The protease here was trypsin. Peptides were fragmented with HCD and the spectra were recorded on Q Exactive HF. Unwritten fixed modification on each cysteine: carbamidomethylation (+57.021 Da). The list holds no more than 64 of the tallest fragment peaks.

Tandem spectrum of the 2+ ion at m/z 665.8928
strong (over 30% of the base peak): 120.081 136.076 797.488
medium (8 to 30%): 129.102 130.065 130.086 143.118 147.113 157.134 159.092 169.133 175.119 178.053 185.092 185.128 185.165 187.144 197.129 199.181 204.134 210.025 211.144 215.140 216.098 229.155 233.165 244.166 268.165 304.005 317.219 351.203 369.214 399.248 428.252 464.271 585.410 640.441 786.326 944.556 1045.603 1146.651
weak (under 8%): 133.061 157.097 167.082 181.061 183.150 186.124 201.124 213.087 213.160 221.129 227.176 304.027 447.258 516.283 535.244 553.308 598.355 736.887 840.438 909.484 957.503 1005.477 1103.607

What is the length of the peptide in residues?
The peptide is 12 residues long.

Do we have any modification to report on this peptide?
No modification to report.

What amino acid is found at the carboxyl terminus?
R (arginine).

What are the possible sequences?
ALTTFPDVVLVR (0.99)

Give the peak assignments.
120.08 = imm. F, 157.13 = a2+, 175.12 = y1+, 185.09 = internal-PD-CO, 185.13 = b2+, 185.17 = internal-VL-CO, 187.14 = internal-LT-CO, 197.13 = internal-LT-H2O, 213.09 = internal-PD, 213.16 = internal-VL, 215.14 = internal-LT, 268.17 = b3-H2O+, 369.21 = b4-H2O+, 399.25 = y7++, 464.27 = y8-NH3++, 516.28 = b5-H2O+, 585.41 = y5+, 797.49 = y7+, 944.56 = y8+, 1045.60 = y9+, 1146.65 = y10+

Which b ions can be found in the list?
b2.

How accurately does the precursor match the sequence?
Using the theoretical m/z of 665.8901, one obtains an error of +4.1 ppm.